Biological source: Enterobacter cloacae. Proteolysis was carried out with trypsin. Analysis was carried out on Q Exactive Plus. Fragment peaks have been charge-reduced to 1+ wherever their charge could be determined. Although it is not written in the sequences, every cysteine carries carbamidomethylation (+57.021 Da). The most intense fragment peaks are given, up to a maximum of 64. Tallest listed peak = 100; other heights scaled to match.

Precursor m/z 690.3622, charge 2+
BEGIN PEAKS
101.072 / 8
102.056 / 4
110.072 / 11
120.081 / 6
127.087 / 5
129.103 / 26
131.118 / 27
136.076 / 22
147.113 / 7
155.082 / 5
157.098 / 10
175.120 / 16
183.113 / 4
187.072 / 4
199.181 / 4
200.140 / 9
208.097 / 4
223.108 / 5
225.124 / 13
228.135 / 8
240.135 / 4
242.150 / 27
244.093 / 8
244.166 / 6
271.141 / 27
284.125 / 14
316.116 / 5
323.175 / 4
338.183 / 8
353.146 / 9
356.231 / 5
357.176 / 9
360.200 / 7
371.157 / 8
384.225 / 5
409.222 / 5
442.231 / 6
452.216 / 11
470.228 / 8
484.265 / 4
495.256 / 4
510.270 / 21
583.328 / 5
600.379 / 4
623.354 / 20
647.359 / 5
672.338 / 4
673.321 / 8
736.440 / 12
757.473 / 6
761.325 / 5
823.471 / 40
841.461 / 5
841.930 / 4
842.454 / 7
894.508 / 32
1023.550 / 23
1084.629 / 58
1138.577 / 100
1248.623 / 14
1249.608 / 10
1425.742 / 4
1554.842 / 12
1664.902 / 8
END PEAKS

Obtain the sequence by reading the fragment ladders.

Neutral mass 1378.710 Da (precursor m/z 690.3622, 2+).

Beginning at water plus a proton (19.018), read the y ions from the C-terminus:
y1 175.120: +156.102 = R
y2 338.183: +163.063 = Y
y3 409.222: +71.039 = A
y4 510.270: +101.048 = T
y5 623.354: +113.084 = L/I
y6 736.440: +113.086 = L/I
y7 823.471: +87.031 = S
y8 894.508: +71.037 = A
y9 1023.550: +129.042 = E
y10 1138.577: +115.027 = D
From the final y ion to the full peptide (MH+): 241.14 = perhaps L/I + Q (order unknown)

Starting from a proton (1.007), the b series reads from the N-terminus:
b2 242.150: +241.143 = perhaps L/I + Q (order unknown)
b3 357.176: +115.026 = D

Result: [241.143 Da]DEASLLTAYR, incomplete where a mass is shown. Leu and Ile weigh the same, so both are written L.

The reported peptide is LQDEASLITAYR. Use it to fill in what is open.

- LQ: calculated 241.143, observed 241.143
The peptide's calculated mass is 1378.709 Da.

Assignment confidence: 0.99
Interpreted peaks:
175.120  y1
338.183  y2
409.222  y3
510.270  y4
623.354  y5
736.440  y6
823.471  y7
894.508  y8
1023.550  y9
1138.577  y10
242.150  b2
357.176  b3
1248.623  y11-H2O
1249.608  y11-NH3
225.124  b2-NH3
244.093  QD internal
316.116  DEA internal
101.072  imm(Q)
102.056  imm(E)
136.076  imm(Y)